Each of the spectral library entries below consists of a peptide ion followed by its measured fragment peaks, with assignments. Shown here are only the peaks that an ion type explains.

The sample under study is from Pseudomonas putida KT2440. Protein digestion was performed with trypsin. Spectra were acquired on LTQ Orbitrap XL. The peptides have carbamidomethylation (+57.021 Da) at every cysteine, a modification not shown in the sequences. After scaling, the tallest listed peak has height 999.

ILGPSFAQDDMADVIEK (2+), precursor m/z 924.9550
147.113 → 173 y1
199.179 → 336 a2
227.175 → 56 b2
242.113 → 174 internal GPS
258.145 → 166 y2-H2O
276.155 → 345 y2
389.239 → 293 y3
488.305 → 255 y4
674.370 → 45 y6
783.357 → 543 y14++
805.406 → 104 y7
811.868 → 771 y15++
868.408 → 46 y16++
920.438 → 121 y8
1035.464 → 500 y9
1146.499 → 126 y10-NH3
1163.525 → 518 y10
1234.560 → 999 y11
1381.618 → 281 y12
1468.678 → 107 y13
1622.753 → 297 y15
Estimated probability: 99%

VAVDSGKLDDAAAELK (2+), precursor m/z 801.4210
129.102 → 637 y1-H2O
143.118 → 211 a2
147.112 → 624 y1
171.112 → 999 b2
260.196 → 780 y2
602.350 → 120 y6
609.317 → 262 y12++
666.832 → 434 y13++
716.368 → 859 y14++
751.886 → 284 y15++
832.397 → 244 y8
945.485 → 524 y9
1130.603 → 118 y11
1217.632 → 221 y12
1332.664 → 410 y13
Estimated probability: 99%

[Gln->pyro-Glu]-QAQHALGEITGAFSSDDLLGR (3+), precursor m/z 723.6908
175.119 → 217 y1
232.140 → 164 y2
458.308 → 107 y4
507.751 → 120 b10-H2O++
519.229 → 136 b5
536.268 → 178 b11-H2O++
536.762 → 49 b11-NH3++
573.335 → 110 y5
632.313 → 484 b6
688.357 → 154 y6
689.346 → 108 b7
775.389 → 549 y7
818.376 → 979 b8
862.425 → 999 y8
931.467 → 312 b9
1009.496 → 529 y9
1089.533 → 106 b11
1137.544 → 197 y11
1160.566 → 457 b12
Estimated probability: 99%

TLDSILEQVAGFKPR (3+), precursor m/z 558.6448
120.080 → 186 F immonium
175.118 → 171 y1
187.144 → 999 a2
199.181 → 94 internal IL-CO
201.123 → 27 internal SI
215.139 → 220 b2
227.175 → 30 internal IL
243.133 → 59 internal LE
298.140 → 179 internal LDS-H2O
316.151 → 65 internal LDS
572.829 → 71 y10++
604.357 → 105 y5
675.394 → 199 y6
730.400 → 121 y13++
774.467 → 103 y7
902.517 → 29 y8
1031.569 → 68 y9
Estimated probability: 99%